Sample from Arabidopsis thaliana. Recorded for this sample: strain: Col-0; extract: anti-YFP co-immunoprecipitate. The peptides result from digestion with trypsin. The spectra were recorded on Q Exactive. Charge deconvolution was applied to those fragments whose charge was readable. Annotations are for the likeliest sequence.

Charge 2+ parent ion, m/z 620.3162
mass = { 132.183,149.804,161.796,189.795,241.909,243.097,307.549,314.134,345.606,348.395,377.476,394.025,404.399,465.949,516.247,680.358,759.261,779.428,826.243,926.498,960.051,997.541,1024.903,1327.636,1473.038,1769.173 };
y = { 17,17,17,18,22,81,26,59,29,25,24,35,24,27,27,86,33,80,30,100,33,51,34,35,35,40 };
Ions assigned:
680.358,y6
779.428,y7
926.498,y8
997.541,y9
243.097,b2
314.134,b3
Proposed peptide: [Acetyl]-AEAFVSFGLEK
ID confidence: probable, 90%
Lower-ranked matches: none
Modified residues: acetylation on the N-terminus | Formula: C58H86N12O18 | Precursor error: -0.4 ppm | Explained intensity: 45% | Backbone bonds with an ion: 4 of 10 | Residues whose order the peaks leave open: A1-E2, S6-K11